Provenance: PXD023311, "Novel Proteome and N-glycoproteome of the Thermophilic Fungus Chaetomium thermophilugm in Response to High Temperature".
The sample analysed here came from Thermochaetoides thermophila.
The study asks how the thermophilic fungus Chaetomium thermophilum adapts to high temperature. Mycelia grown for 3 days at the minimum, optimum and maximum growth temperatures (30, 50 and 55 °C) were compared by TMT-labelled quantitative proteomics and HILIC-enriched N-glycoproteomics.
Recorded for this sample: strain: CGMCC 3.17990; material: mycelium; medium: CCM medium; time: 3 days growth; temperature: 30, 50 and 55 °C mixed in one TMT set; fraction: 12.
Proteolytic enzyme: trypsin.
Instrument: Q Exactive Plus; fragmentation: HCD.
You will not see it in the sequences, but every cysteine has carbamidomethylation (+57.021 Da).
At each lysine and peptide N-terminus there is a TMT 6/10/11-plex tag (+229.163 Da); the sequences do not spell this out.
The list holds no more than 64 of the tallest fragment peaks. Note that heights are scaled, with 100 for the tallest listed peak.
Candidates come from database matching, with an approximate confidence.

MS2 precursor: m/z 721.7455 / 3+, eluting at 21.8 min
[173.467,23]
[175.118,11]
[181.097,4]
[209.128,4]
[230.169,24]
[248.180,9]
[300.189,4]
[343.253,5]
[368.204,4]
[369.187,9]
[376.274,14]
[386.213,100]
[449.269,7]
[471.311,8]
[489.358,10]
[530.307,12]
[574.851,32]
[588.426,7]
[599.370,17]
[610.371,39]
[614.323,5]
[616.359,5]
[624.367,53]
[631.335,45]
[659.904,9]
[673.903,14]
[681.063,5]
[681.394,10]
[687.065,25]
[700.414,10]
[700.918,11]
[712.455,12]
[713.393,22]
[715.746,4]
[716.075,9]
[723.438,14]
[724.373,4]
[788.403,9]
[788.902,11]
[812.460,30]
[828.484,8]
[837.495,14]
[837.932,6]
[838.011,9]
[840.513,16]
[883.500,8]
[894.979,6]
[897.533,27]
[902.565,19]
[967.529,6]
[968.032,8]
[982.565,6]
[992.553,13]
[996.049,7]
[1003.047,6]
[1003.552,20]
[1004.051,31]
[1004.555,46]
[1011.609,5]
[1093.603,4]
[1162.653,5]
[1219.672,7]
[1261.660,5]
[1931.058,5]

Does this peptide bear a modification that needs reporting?
No reportable modification.

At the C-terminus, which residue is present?
Lysine, K.

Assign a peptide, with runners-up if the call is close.
  TEEEKADWQVLK [99%]

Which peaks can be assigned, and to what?
  631.335 b7++
  230.169 tag ion
  902.565 y5+
  376.274 y1+
  723.438 y8++
  788.902 b9++ isotope
  489.358 y2+
  788.403 b9++
  716.075 precursor-NH3+++
  588.426 y3+
  837.932 b10++
  1261.660 b7+
  724.373 b8++
  715.746 precursor-H2O+++

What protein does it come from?
Protein transport protein SEC31 (CTHT_0002660, G0RZE3, Chaetomium thermophilum), residues 441 to 452.

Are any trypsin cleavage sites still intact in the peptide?
1; cleavage was missed after K5.